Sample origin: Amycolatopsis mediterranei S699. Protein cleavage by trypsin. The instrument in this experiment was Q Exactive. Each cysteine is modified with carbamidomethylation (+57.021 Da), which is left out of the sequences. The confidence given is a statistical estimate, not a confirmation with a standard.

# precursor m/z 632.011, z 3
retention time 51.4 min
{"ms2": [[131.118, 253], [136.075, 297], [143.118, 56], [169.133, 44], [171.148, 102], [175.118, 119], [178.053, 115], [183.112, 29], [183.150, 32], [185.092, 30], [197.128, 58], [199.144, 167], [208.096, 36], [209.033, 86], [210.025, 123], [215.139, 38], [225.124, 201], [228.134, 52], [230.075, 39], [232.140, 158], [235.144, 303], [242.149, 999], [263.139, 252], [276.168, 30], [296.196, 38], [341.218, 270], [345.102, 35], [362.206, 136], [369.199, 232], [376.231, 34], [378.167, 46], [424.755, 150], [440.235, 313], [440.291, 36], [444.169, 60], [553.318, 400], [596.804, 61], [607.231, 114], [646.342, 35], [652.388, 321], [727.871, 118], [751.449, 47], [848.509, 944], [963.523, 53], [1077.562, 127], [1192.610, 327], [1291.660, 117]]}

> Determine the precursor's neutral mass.
Neutral mass: 1893.011 Da; formula: (m/z − 1.00728) × 3.

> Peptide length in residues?
Residues: 17.

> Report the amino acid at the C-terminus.
The residue is arginine (R).

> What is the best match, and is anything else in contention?
IQVVYVDNDPVVLAHGR
Reliability: almost certain
Lower-ranked matches: none in contention

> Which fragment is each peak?
136.075 immonium Y, 169.133 PV-CO internal, 171.148 VV-CO internal, 175.118 y1, 197.128 PV internal, 199.144 VV internal, 225.124 b2-NH3, 228.134 QV internal, 230.075 DN internal, 232.140 y2, 235.144 VY-CO internal, 242.149 b2, 263.139 VY internal, 296.196 PVV internal, 341.218 b3, 345.102 DND internal, 362.206 VVY internal, 369.199 y3, 376.231 y7++, 378.167 YVD internal, 424.755 y8++, 440.235 y4, 440.291 b4, 444.169 VDND internal, 553.318 y5, 596.804 y11++, 646.342 y12++, 652.388 y6, 727.871 y13++, 751.449 y7, 848.509 y8, 963.523 y9, 1077.562 y10, 1192.610 y11, 1291.660 y12

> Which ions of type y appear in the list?
y1, y2, y3, y4, y5, y6, y7, y8, y9, y10, y11, y12 and y13.